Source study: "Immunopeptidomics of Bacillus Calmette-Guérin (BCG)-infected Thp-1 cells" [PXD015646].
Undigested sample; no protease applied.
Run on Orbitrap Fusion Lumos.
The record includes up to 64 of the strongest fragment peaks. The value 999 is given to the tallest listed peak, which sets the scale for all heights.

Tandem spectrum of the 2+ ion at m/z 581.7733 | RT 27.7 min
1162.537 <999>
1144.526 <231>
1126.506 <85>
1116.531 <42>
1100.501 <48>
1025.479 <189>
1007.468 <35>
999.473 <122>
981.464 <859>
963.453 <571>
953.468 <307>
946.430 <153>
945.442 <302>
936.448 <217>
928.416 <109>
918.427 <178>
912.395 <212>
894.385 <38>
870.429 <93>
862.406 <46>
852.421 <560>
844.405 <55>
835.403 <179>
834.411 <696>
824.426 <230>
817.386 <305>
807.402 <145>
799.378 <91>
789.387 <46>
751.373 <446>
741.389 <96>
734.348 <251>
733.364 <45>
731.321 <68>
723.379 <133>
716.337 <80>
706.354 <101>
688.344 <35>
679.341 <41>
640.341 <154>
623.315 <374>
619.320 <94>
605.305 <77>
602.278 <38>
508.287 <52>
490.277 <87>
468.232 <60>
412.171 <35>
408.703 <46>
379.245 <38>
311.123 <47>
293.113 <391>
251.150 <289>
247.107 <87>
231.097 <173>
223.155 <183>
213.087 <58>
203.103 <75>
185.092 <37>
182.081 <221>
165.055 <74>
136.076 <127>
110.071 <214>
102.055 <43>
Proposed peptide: HLKEDQTEY [firm]
Mods: none
Bond coverage: 8 of 8
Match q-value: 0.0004
Fragment matches: 182.081: y1 | 311.123: y2 | 412.171: y3 | 912.395: y7 | 1025.479: y8 | 251.150: b2 | 379.245: b3 | 508.287: b4 | 623.315: b5 | 751.373: b6 | 852.421: b7 | 981.464: b8 | 293.113: y2-H2O | 894.385: y7-H2O | 1007.468: y8-H2O | 490.277: b4-H2O | 605.305: b5-H2O | 733.364: b6-H2O | 734.348: b6-NH3 | 834.411: b7-H2O | 963.453: b8-H2O | 223.155: a2 | 723.379: a6 | 824.426: a7 | 953.468: a8 | 1162.537: parent | 203.103: int(TE-CO) | 213.087: int(TE-H2O) | 231.097: int(TE) | 102.055: imm(E) | 110.071: imm(H) | 136.076: imm(Y)